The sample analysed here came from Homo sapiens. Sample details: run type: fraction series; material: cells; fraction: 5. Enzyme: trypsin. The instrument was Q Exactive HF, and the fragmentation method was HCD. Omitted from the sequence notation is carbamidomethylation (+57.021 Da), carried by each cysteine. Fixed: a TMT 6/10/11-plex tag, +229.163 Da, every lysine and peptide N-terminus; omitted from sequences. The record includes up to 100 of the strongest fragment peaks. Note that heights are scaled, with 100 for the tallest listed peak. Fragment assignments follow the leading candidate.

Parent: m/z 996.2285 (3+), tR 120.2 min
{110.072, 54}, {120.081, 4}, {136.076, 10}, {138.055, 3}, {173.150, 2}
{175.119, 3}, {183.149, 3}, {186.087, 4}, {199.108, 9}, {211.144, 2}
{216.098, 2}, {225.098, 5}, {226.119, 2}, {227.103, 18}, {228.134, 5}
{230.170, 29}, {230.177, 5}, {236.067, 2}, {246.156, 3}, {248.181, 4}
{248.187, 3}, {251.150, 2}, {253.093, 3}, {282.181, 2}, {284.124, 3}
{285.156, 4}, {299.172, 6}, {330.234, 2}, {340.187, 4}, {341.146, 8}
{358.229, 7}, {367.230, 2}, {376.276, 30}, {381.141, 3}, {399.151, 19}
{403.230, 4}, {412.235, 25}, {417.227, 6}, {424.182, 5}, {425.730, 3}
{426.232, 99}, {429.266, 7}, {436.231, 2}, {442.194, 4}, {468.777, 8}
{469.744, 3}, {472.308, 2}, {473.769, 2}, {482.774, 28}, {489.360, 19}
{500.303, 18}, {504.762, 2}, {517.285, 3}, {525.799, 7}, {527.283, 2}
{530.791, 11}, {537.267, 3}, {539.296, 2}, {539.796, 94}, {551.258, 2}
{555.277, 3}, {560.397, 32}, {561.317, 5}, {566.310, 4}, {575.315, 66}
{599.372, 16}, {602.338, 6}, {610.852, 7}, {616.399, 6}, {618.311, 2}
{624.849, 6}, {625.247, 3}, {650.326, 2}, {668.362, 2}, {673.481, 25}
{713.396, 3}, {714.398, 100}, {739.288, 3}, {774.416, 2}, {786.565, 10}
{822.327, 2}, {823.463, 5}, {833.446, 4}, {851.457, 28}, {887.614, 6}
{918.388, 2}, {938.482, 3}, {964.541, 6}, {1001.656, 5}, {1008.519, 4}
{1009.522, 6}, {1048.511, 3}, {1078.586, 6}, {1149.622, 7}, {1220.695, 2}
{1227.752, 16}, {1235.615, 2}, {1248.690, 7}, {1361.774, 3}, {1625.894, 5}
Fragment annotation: 376.276 = y1; 489.360 = y2; 560.397 = y3; 673.481 = y4; 786.565 = y5; 887.614 = y6; 1001.656 = y7; 1227.752 = y9; 1625.894 = y13; 358.229 = b1; 429.266 = b2; 500.303 = b3; 599.372 = b4; 714.398 = b5; 851.457 = b6; 426.232 = b6^2; 964.541 = b7; 482.774 = b7^2; 1078.586 = b8; 539.796 = b8^2; 1149.622 = b9; 575.315 = b9^2; 1248.690 = b10; 624.849 = b10^2; 1361.774 = b11; 412.235 = b2-NH3; 833.446 = b6-H2O; 417.227 = b6-H2O^2; 473.769 = b7-H2O^2; 530.791 = b8-H2O^2; 566.310 = b9-H2O^2; 330.234 = a1; 472.308 = a3; 823.463 = a6; 1220.695 = a10; 183.149 = internal IP-CO; 186.087 = internal NA; 199.108 = internal PE-CO; 211.144 = internal IP; 216.098 = internal NT; 225.098 = internal DH-CO; 227.103 = internal PE; 228.134 = internal IN; 251.150 = internal HI; 253.093 = internal DH; 284.124 = internal PEG; 285.156 = internal NAV; 299.172 = internal INA; 340.187 = internal IPE; 341.146 = internal PEN; 399.151 = internal PEGD; 436.231 = internal HINA; 442.194 = internal PENT; 555.277 = internal PENTL; 625.247 = internal PEGDPE; 668.362 = internal PENTLL; 110.072 = immonium H; 230.170 = intact tag
Sequence: QAAVDHINAVIPEGDPENTLLALK (99%)
Formula: C127[13C]8H222N32[15N]2O41; Theoretical neutral mass: 2985.6541 Da; Error: +3.2 ppm; Cleavages seen: 19 of 23; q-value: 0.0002; Protein: Ras GTPase-activating-like protein IQGAP2 (IQGAP2, Q13576); Protein positions: 304-327